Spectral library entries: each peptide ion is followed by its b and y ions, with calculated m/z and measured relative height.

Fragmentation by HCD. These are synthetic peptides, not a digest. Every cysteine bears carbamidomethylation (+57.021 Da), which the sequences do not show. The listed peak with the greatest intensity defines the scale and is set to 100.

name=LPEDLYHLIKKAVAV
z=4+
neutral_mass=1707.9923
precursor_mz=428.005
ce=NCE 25
(118.086 6.5) (y1)
(189.123 3.6) (y2)
(211.144 1.3) (b2)
(288.192 0.2) (y3)
(340.187 0.2) (b3)
(364.755 0.4) (y7++)
(381.241 0.2) (y10+++)
(418.936 1.0) (y11+++)
(421.297 1.7) (y8++)
(434.714 4.3) (b7++)
(455.214 2.8) (b4)
(457.278 0.5) (y12+++)
(487.324 1.0) (y5)
(489.827 3.5) (y9++)
(491.256 1.2) (b8++)
(500.292 1.7) (y13+++)
(507.633 1.1) (b13+++)
(531.312 10.0) (b14+++)
(532.643 100.0) (y14+++)
(568.298 0.9) (b5)
(571.358 3.1) (y10++)
(615.419 1.3) (y6)
(627.900 1.6) (y11++)
(685.414 6.1) (y12++)
(728.503 2.0) (y7)
(749.935 5.2) (y13++)
(841.587 0.8) (y8)
(868.420 0.8) (b7)
(981.504 0.4) (b8)

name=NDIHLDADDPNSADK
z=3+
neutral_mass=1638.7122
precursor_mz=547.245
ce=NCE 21
(147.113 3.6) (y1)
(230.077 16.8) (b2)
(262.140 2.7) (y2)
(316.156 100.0) (y6++)
(333.177 2.9) (y3)
(343.161 2.0) (b3)
(354.669 4.9) (b6++)
(373.669 21.8) (y7++)
(390.188 5.2) (b7++)
(420.209 10.7) (y4)
(431.183 7.2) (y8++)
(447.701 18.3) (b8++)
(466.701 4.4) (y9++)
(480.220 2.6) (b4)
(505.215 48.8) (b9++)
(524.215 4.1) (y10++)
(534.252 15.0) (y5)
(553.741 3.8) (b10++)
(580.757 1.0) (y11++)
(593.304 2.4) (b5)
(610.763 2.4) (b11++)
(631.305 83.9) (y6)
(649.286 7.2) (y12++)
(654.279 1.5) (b12++)
(689.797 1.2) (b13++)
(705.828 39.7) (y13++)
(708.331 6.7) (b6)
(746.332 22.3) (y7)
(763.342 24.6) (y14++)
(779.368 8.0) (b7)
(861.358 8.6) (y8)
(894.395 10.4) (b8)
(932.396 3.6) (y9)
(1009.422 28.1) (b9)
(1047.422 1.9) (y10)
(1160.507 1.4) (y11)

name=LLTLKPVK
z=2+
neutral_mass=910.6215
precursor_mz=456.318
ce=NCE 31
(147.113 19.2) (y1)
(227.175 30.3) (b2)
(246.181 2.8) (y2)
(328.223 5.7) (b3)
(343.234 67.0) (y3)
(399.776 23.2) (y7++)
(471.329 12.7) (y4)
(584.413 12.8) (y5)
(685.461 100.0) (y6)
(765.523 3.8) (b7)
(798.545 18.1) (y7)

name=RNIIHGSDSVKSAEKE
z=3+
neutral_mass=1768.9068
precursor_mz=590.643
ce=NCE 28
(148.060 47.5) (y1)
(276.155 41.3) (y2)
(317.693 61.1) (b5++)
(346.204 28.5) (b6++)
(384.235 10.1) (b3)
(389.720 32.2) (b7++)
(439.235 19.3) (y8++)
(447.233 59.4) (b8++)
(476.235 8.3) (y4)
(490.749 25.7) (b9++)
(497.319 40.7) (b4)
(540.283 21.4) (b10++)
(563.267 18.7) (y5)
(568.775 35.1) (y11++)
(604.331 22.9) (b11++)
(634.378 24.1) (b5)
(637.305 24.9) (y12++)
(647.847 12.5) (b12++)
(683.365 17.8) (b13++)
(691.362 18.3) (y6)
(747.887 100.0) (b14++)
(811.934 35.0) (b15++)
(877.463 17.5) (y8)
(893.459 13.7) (b8)
(992.490 12.7) (y9)
(1079.521 16.9) (y10)
(1136.543 30.6) (y11)

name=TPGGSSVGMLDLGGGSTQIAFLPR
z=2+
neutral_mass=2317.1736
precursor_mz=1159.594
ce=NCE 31
(175.119 12.3) (y1)
(199.108 10.3) (b2)
(256.129 7.5) (b3)
(272.172 69.7) (y2)
(313.151 12.6) (b4)
(385.256 35.0) (y3)
(400.183 13.1) (b5)
(487.215 12.0) (b6)
(532.324 23.5) (y4)
(586.283 19.9) (b7)
(603.361 43.0) (y5)
(643.305 9.6) (b8)
(716.445 14.0) (y6)
(774.345 12.1) (b9)
(844.504 10.7) (y7)
(887.429 9.4) (b10)
(945.552 11.9) (y8)
(1002.456 19.2) (b11)
(1032.033 1.2) (y21++)
(1032.584 10.5) (y9)
(1060.544 1.6) (y22++)
(1089.605 18.3) (y10)
(1109.070 12.3) (y23++)
(1115.540 6.6) (b12)
(1146.627 32.4) (y11)
(1172.562 1.2) (b13)
(1203.648 100.0) (y12)
(1229.583 2.3) (b14)
(1316.732 65.1) (y13)
(1373.637 1.2) (b16)
(1431.759 59.8) (y14)
(1544.843 38.5) (y15)
(1602.743 1.2) (b18)
(1675.884 13.6) (y16)
(1732.905 61.3) (y17)
(1831.974 10.6) (y18)
(1919.005 5.0) (y19)

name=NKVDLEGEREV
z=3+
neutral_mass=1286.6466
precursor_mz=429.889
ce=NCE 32
(118.086 24.8) (y1)
(243.145 9.6) (b2)
(403.230 16.7) (y3)
(457.241 34.7) (b4)
(532.273 14.7) (y4)
(570.325 25.0) (b5)
(589.294 100.0) (y5)
(718.337 16.7) (y6)

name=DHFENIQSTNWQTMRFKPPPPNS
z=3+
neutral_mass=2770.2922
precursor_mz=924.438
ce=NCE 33
(253.093 100.0) (b2)
(317.146 8.7) (y3)
(400.162 34.2) (b3)
(414.198 49.4) (y4)
(442.237 10.6) (y8++)
(511.251 25.8) (y5)
(529.204 14.0) (b4)
(608.304 52.2) (y6)
(636.332 3.8) (y11++)
(643.247 13.2) (b5)
(736.399 4.4) (y7)
(756.331 10.2) (b6)
(944.462 6.0) (y16++)
(1008.491 9.0) (y17++)
(1018.458 5.0) (b16++)
(1039.568 4.4) (y9)
(1065.033 5.9) (y18++)
(1122.055 6.3) (y19++)
(1186.576 12.5) (y20++)
(1260.110 11.7) (y21++)
(1271.656 16.3) (y11)

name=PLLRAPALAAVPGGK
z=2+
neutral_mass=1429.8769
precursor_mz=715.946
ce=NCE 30
(147.113 8.2) (y1)
(204.134 7.9) (y2)
(211.144 11.0) (b2)
(261.156 5.6) (y3)
(358.208 100.0) (y4)
(416.774 3.8) (b8++)
(452.292 19.0) (b9++)
(457.277 4.5) (y5)
(480.329 0.9) (b4)
(487.811 10.7) (b10++)
(528.314 1.0) (y6)
(719.456 1.1) (b7)
(832.540 3.2) (b8)
(903.577 3.8) (b9)
(974.615 20.7) (b10)
(1073.683 72.1) (b11)